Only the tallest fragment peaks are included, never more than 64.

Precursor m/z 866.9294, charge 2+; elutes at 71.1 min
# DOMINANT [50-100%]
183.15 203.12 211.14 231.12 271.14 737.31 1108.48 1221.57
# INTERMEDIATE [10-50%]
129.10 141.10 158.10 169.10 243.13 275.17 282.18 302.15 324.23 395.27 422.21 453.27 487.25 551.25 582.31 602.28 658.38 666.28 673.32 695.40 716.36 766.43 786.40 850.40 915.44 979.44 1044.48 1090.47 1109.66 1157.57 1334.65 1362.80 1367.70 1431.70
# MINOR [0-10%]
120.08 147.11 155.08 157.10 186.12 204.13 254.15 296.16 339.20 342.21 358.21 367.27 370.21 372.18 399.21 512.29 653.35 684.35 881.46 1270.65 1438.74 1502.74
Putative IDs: {"MVAPIIEELADEM[Oxidation]AGK": "99%"}
Precursor error: +1.1 ppm; Explained intensity: 84%; Bond coverage: 14 of 15; Measured neutral mass: 1731.844 Da; Stretches of unproven order: M1-V2
Peak annotations: 129.10: y(1)-H2O, 141.10: internal-AP-CO, 147.11: y(1), 169.10: internal-AP, 183.15: internal-PI-CO, 186.12: y(2)-H2O, 203.12: a(2), 204.13: y(2), 211.14: internal-PI, 231.12: b(2), 243.13: internal-IE, 275.17: y(3), 282.18: internal-API, 302.15: b(3), 324.23: internal-PII, 358.21: y(4)-CH4SO, 372.18: internal-IEE, 395.27: internal-APII, 399.21: b(4), 422.21: y(4), 453.27: internal-PIIE, 487.25: y(5)-CH4SO, 512.29: b(5), 551.25: y(5), 582.31: internal-PIIEE, 602.28: y(11)-H2O^2, 666.28: y(6), 673.32: y(7)-CH4SO, 684.35: y(13)-CH4SO^2, 695.40: internal-PIIEEL, 716.36: y(13)^2, 737.31: y(7), 786.40: y(8)-CH4SO, 850.40: y(8), 915.44: y(9)-CH4SO, 979.44: y(9), 1044.48: y(10)-CH4SO, 1090.47: y(10)-H2O, 1108.48: y(10), 1157.57: y(11)-CH4SO, 1221.57: y(11), 1270.65: y(12)-CH4SO, 1334.65: y(12), 1367.70: y(13)-CH4SO, 1431.70: y(13), 1438.74: y(14)-CH4SO, 1502.74: y(14)
Likely co-fragmented peptide: GVNVPGVPIQLPAITEK (2+), giving 157.10: b(2), 271.14: b(3), 370.21: b(4), 658.38: y(6), 1109.66: y(10), 1362.80: y(13)

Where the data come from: Digestion was done with trypsin. MS/MS on Orbitrap Exploris 480, fragmentation by HCD.